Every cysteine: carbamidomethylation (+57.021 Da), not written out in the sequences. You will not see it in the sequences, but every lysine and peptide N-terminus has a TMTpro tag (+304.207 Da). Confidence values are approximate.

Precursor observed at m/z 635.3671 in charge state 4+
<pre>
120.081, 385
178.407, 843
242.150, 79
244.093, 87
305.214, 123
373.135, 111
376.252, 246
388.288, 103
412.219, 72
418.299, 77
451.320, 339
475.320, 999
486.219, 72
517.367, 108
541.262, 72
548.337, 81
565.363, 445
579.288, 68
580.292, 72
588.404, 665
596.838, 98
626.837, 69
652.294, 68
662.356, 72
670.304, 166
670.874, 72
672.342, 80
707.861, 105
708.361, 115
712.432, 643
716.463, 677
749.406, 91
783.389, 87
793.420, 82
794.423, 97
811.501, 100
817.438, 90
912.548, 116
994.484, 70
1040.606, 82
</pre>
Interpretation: AVLQPSINEEIQTVFNK, 99%
Mods: only the fixed ones | Theoretical neutral mass: 2537.4350 Da | Error: +1.7 ppm | Cleavages seen: 10 of 16 | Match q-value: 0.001 | Protein: Deoxynucleotidyltransferase terminal-interacting protein 1 (DNTTIP1, Q9H147) | Location: 72-88 | Stretches of unproven order: P5-I11
What each peak is: 120.081 = immonium F, 242.150 = LQ internal, 244.093 = NE internal, 305.214 = whole tag, 373.135 = NEE internal, 376.252 = b1, 412.219 = PSIN internal, 451.320 = y1, 475.320 = b2, 486.219 = INEE internal, 541.262 = PSINE internal, 548.337 = y2-NH3, 565.363 = y2, 588.404 = b3, 670.304 = PSINEE internal, 712.432 = y3, 716.463 = b4, 811.501 = y4, 912.548 = y5, 1040.606 = y6

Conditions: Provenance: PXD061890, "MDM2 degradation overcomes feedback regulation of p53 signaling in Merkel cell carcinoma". Sample from Homo sapiens. The proteins underwent trypsin digestion. Data were collected with HCD fragmentation on Orbitrap Fusion Lumos.